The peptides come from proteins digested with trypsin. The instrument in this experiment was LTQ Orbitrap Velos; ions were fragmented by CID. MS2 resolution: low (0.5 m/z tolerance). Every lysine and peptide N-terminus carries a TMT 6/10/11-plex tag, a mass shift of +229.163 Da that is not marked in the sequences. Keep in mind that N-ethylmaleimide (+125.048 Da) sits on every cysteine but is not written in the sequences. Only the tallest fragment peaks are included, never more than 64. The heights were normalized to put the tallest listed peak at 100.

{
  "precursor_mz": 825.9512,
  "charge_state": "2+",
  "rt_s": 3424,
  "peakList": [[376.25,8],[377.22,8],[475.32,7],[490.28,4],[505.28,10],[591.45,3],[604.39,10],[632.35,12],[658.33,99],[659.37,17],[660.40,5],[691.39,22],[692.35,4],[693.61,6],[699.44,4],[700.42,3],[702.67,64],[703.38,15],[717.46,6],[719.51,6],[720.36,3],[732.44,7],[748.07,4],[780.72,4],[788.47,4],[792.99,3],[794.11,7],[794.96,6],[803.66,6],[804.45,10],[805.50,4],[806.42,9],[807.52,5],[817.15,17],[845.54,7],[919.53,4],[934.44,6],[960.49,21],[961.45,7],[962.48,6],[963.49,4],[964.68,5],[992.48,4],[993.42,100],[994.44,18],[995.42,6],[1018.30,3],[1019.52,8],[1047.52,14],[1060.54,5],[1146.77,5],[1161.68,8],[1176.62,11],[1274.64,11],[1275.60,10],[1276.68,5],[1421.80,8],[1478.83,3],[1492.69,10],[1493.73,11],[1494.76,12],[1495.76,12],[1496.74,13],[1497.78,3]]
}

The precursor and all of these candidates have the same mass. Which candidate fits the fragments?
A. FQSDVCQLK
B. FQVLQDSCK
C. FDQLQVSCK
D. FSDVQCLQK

The answer is FQVLQDSCK, option B. Matching b and y ions: 8 for A, 13 for B, 8 for C and 6 for D.

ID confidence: 0.99
Assignments:
m/z 376.25: y(1)
m/z 377.22: b(1)
m/z 505.28: b(2)
m/z 604.39: b(3) or y(2)
m/z 691.39: y(3)
m/z 692.35: y(3) isotope
m/z 699.44: b(4)-H2O
m/z 717.46: b(4)
m/z 788.47: y(4)-H2O
m/z 806.42: y(4)
m/z 807.52: y(4) isotope
m/z 817.15: p-H2O(2+)
m/z 845.54: b(5)
m/z 934.44: y(5)
m/z 960.49: b(6)
m/z 961.45: b(6) isotope
m/z 1019.52: a(7)
m/z 1047.52: y(6) or b(7)
m/z 1274.64: y(8)